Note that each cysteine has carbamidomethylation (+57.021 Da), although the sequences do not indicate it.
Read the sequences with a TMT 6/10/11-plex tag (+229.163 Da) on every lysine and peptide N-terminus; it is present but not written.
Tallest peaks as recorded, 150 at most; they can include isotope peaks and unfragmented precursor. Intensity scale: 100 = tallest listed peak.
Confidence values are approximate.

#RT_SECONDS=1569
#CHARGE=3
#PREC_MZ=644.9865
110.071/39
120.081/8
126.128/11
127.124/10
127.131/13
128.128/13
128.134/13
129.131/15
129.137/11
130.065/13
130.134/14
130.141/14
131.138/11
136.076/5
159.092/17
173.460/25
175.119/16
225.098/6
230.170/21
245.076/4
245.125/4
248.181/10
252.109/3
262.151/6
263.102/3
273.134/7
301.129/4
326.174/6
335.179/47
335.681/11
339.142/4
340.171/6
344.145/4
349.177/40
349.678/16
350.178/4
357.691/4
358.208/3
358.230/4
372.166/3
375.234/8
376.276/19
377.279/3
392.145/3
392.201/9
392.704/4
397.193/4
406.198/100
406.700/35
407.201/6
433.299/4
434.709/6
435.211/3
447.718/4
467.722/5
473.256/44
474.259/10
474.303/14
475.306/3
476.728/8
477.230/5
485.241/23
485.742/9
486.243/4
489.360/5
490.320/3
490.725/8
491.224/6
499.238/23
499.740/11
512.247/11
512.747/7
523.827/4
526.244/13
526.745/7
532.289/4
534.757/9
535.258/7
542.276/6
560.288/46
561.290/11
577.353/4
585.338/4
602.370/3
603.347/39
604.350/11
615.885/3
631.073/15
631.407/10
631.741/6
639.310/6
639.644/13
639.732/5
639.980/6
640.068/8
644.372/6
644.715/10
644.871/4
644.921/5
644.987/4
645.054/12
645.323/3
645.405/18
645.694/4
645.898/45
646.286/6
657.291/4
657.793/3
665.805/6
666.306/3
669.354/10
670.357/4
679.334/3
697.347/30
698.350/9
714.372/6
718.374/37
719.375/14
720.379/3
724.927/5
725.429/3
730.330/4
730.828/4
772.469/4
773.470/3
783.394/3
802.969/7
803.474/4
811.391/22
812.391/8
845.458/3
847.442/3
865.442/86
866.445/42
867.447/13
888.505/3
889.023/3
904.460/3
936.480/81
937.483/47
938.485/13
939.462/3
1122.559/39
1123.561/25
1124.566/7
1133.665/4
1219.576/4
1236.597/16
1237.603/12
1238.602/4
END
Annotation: 175.119 -> y1 +R; 262.151 -> y2 +S; 375.234 -> y3 +L; 474.303 -> y4 +V; 603.347 -> y5 +E; 718.374 -> y6 +D; 865.442 -> y7 +F; 936.480 -> y8 +A; 1122.559 -> y9 +W; 1236.597 -> y10 +N; 358.230 -> b1 +Q; 473.256 -> b2 +D; 560.288 -> b3 +S; 697.347 -> b4 +H; 349.177 -> b4++; 811.391 -> b5 +N; 406.198 -> b5++; 499.238 -> b6++ +W; 534.757 -> b7++ +A; 665.805 -> b9++ +FD; 730.330 -> b10++ +E; 245.125 -> y2-NH3; 358.208 -> y3-NH3; 585.338 -> y5-H2O; 1219.576 -> y10-NH3; 542.276 -> b3-H2O; 679.334 -> b4-H2O; 340.171 -> b4-H2O++; 397.193 -> b5-H2O++; 490.725 -> b6-NH3++; 526.244 -> b7-NH3++; 657.291 -> b9-NH3++; 532.289 -> a3; 669.354 -> a4; 783.394 -> a5; 639.310 -> precursor-NH3+++; 644.987 -> precursor+++; 225.098 -> int(SH); 245.076 -> int(DE); 252.109 -> int(HN); 263.102 -> int(FD); 273.134 -> int(NW-CO); 301.129 -> int(NW); 339.142 -> int(SHN); 344.145 -> int(DEV); 372.166 -> int(NWA); 392.145 -> int(FDE); 110.071 -> imm(H); 120.081 -> imm(F); 159.092 -> imm(W); 230.170 -> intact tag; 126.128 -> reporter ion; 127.124 -> reporter ion; 127.131 -> reporter ion; 128.128 -> reporter ion; 128.134 -> reporter ion; 129.131 -> reporter ion; 129.137 -> reporter ion; 130.134 -> reporter ion; 130.141 -> reporter ion; 131.138 -> reporter ion; 349.678 -> b4++ 13C; 350.178 -> b4++ 13C2; 406.700 -> b5++ 13C; 407.201 -> b5++ 13C2; 474.259 -> b2 13C; 475.306 -> y4 13C; 491.224 -> b6-NH3++ 13C; 499.740 -> b6++ 13C; 526.745 -> b7-NH3++ 13C; 535.258 -> b7++ 13C; 561.290 -> b3 13C; 604.350 -> y5 13C; 639.644 -> precursor-NH3+++ 13C; 639.980 -> precursor-NH3+++ 13C2; 645.323 -> precursor+++ 13C; 657.793 -> b9-NH3++ 13C; 666.306 -> b9++ 13C; 670.357 -> a4 13C; 698.350 -> b4 13C; 719.375 -> y6 13C; 720.379 -> y6 13C2; 730.828 -> b10++ 13C; 812.391 -> b5 13C; 866.445 -> y7 13C; 867.447 -> y7 13C2; 937.483 -> y8 13C; 938.485 -> y8 13C2; 1123.561 -> y9 13C; 1124.566 -> y9 13C2; 1237.603 -> y10 13C; 1238.602 -> y10 13C2
Peptide call: QDSHNWAFDEVLSR (very strong, 99%)
Mods: only the fixed ones
Monoisotopic mass: 1931.9329 Da
Share of listed intensity explained: 74%
Protein match: Stabilizer of axonemal microtubules 3 (SAXO3, A0A1B0GTJ6)
Taxon: Homo sapiens

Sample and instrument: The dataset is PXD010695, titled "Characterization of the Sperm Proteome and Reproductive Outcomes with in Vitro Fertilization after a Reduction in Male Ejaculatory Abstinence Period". Taxonomy: Homo sapiens. Experimental condition: material: sperm from semen; clinical group: normal. The protease here was trypsin. The mass spectrometer used was Orbitrap Fusion, with HCD as the fragmentation method.